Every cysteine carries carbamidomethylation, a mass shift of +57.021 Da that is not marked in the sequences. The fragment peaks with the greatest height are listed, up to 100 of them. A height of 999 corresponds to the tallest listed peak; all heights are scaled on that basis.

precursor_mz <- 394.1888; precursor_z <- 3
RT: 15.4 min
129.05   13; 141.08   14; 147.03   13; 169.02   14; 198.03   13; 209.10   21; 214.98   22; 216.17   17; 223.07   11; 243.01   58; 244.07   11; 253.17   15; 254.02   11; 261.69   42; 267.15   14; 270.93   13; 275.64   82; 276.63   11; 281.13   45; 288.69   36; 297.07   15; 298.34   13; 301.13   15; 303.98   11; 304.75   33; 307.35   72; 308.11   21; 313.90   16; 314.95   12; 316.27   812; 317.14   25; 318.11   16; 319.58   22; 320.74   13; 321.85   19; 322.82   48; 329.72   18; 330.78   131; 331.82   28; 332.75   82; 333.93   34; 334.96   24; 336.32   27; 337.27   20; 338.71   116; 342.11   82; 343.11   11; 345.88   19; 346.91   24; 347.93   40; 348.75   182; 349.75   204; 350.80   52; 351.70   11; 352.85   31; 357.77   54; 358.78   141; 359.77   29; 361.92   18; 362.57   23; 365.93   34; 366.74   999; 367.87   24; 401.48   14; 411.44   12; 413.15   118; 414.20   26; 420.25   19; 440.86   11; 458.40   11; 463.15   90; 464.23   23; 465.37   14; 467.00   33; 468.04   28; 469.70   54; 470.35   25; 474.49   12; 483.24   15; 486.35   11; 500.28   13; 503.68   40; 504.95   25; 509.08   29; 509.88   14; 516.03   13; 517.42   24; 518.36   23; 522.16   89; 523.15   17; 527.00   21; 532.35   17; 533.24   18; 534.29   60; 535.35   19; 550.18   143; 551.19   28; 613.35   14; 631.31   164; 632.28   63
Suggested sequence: not identified

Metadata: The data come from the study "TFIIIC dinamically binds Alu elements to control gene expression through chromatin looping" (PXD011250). The sample is from Homo sapiens. Enzymatic digestion was performed using trypsin. Precursors were fragmented using CID; instrument: LTQ Orbitrap Velos. Low-resolution MS/MS; allow 0.5 m/z on fragment masses.